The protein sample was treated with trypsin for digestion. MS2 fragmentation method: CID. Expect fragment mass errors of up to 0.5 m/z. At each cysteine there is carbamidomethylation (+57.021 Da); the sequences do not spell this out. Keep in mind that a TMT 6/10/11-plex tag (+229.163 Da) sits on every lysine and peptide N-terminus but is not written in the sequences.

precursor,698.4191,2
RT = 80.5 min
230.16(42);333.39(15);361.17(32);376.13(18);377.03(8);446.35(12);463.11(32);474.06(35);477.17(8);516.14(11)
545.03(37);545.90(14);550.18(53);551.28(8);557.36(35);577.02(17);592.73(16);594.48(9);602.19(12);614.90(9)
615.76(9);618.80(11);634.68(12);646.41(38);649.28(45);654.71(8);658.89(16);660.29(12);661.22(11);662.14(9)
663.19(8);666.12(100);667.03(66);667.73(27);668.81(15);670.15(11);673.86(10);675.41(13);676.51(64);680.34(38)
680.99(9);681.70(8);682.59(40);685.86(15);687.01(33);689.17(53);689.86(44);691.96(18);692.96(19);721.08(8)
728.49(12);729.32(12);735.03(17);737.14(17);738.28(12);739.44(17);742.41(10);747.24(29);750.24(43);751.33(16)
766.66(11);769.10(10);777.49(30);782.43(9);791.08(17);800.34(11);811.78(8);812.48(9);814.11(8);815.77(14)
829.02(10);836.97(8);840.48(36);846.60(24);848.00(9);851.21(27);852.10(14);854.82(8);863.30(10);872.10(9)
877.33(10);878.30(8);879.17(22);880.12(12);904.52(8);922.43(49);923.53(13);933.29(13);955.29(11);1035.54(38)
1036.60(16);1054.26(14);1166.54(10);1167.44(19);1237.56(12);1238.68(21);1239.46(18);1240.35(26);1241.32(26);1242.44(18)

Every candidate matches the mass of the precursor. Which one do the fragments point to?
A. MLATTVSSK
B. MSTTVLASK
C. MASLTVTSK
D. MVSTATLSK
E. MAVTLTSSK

Answer: A

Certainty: confident
Annotated peaks: 361.17 (b1), 376.13 (y1), 463.11 (y2), 474.06 (b2), 545.03 (b3), 545.90 (b3 M+1), 550.18 (y3), 551.28 (y3 M+1), 646.41 (b4), 649.28 (y4), 689.17 (precursor-H2O^2+), 747.24 (b5), 750.24 (y5), 751.33 (y5 M+1), 851.21 (y6), 852.10 (y6 M+1), 922.43 (y7), 923.53 (y7 M+1), 933.29 (b7), 1035.54 (y8), 1036.60 (y8 M+1)